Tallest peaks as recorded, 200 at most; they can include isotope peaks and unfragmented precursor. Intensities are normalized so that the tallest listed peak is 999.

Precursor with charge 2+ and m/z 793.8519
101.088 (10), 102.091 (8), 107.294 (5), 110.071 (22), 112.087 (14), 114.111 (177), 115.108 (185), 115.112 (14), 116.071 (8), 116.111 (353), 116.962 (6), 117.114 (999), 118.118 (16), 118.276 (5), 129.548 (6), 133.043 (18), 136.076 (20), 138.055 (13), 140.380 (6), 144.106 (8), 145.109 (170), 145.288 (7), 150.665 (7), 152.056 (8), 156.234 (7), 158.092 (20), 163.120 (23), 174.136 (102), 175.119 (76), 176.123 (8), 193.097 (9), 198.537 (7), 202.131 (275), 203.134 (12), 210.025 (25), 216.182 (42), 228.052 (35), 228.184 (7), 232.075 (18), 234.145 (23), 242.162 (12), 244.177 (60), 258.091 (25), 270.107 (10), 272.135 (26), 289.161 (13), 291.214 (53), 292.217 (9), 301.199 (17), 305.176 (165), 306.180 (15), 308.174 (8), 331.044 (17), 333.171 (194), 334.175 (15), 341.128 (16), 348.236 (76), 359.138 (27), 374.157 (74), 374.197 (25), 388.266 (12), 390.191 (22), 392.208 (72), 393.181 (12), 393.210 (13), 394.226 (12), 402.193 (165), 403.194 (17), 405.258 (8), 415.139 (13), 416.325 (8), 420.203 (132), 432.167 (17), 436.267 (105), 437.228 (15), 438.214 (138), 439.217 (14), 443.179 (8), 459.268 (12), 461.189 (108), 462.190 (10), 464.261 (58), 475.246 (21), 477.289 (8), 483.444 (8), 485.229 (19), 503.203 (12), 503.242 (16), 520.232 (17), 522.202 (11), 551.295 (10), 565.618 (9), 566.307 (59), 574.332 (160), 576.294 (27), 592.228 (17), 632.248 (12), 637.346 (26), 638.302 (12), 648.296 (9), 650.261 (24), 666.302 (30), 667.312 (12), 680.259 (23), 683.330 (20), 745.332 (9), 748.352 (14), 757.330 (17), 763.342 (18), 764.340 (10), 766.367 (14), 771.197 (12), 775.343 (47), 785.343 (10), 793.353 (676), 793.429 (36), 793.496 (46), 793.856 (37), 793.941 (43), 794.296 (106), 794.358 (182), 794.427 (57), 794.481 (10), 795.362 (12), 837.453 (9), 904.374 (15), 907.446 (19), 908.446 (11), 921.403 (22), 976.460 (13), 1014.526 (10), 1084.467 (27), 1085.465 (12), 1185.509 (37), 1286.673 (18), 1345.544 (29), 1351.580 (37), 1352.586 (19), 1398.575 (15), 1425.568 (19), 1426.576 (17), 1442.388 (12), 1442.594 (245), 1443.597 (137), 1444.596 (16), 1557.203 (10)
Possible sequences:
1) (itraq4)-PC(cam)TYQLC(cam)AC(cam)NR - 99%
Modifications: an iTRAQ 4-plex tag on the N-terminus, carbamidomethylation on C2, carbamidomethylation on C7 and carbamidomethylation on C9 | Elemental formula: C61[13C]3H103N20[15N]O20S3 | Calculated monoisotopic mass: 1585.6921 Da | Mass error: -1.8 ppm | Intensity explained: 37% | Bond coverage: 8 of 10 | Protein: Protein MENT (Ment, Q569E4) | Location: 256-266 | Observed mass: 1585.689 Da | Residues whose order the peaks leave open: Q5-L6, A8-C9
Matched peaks: 175.119 [y(1)+]; 289.161 [y(2)+]; 520.232 [y(4)+]; 680.259 [y(5)+]; 921.403 [y(7)+]; 1084.467 [y(8)+]; 1185.509 [y(9)+]; 1345.544 [y(10)+]; 242.162 [b(1)+]; 402.193 [b(2)+]; 503.242 [b(3)+]; 666.302 [b(4)+]; 907.446 [b(6)+]; 158.092 [y(1)-NH3+]; 272.135 [y(2)-NH3+]; 432.167 [y(3)-NH3+]; 503.203 [y(4)-NH3+]; 904.374 [y(7)-NH3+]; 485.229 [b(3)-H2O+]; 648.296 [b(4)-H2O+]; 374.197 [a(2)+]; 475.246 [a(3)+]; 785.343 [precursor-NH3++]; 793.856 [precursor++]; 112.087 [R-NH3 immonium]; 133.043 [C(cam) immonium]; 136.076 [Y immonium]; 145.109 [intact tag]; 114.111 [tag reporter]; 115.108 [tag reporter]; 115.112 [tag reporter]; 116.111 [tag reporter]; 117.114 [tag reporter]; 118.118 [tag reporter 13C]; 176.123 [y(1)+ 13C]; 403.194 [b(2)+ 13C]; 908.446 [b(6)+ 13C]; 1085.465 [y(8)+ 13C]

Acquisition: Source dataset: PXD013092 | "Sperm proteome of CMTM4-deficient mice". Sample from Mus musculus. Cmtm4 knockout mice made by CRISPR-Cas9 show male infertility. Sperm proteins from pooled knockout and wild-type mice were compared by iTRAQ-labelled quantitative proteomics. Sample details: material: sperm; itraq mix: Cmtm4 knockout and wild type. Proteins were subjected to digestion with trypsin. Mass spectrometer: Q Exactive.